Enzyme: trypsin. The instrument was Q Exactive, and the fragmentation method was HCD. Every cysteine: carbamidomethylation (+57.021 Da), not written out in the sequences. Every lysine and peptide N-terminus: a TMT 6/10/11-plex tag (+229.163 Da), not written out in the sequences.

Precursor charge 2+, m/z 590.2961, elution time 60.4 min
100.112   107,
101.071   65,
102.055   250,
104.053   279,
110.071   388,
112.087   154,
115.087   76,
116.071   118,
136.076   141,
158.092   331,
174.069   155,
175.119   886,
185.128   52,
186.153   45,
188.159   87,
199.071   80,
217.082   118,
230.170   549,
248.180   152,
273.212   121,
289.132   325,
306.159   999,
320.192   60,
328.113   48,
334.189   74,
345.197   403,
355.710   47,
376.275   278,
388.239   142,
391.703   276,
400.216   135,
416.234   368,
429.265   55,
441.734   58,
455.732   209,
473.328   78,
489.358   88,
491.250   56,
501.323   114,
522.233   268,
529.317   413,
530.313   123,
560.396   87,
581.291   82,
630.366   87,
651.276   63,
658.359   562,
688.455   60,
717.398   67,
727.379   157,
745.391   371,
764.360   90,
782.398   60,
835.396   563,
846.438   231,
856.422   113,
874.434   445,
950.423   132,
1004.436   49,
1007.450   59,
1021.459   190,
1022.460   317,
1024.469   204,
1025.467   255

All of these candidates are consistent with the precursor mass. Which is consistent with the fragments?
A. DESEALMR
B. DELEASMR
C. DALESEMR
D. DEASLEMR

C
b and y ions matched in the spectrum: 5 for A, 5 for B, 12 for C and 6 for D.

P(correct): 0.99
What each peak is: y2 306.159; y1 175.119; y7 835.396; b4 658.359; tag ion 230.170; b6 874.434; b3 529.317; b1 345.197; b5 745.391; b2 416.234; y1-NH3 158.092; y2-NH3 289.132; immonium M 104.053; y4 522.233; immonium E 102.055; a6 846.438; b5-H2O 727.379; immonium R-NH3 112.087; a2 388.239; int(ES) 217.082; a3 501.323; b6-H2O 856.422; y6 764.360; a4 630.366; prec-H2O++ 581.291; int(ES-H2O) 199.071; a5 717.398; y5 651.276; int(AL) 185.128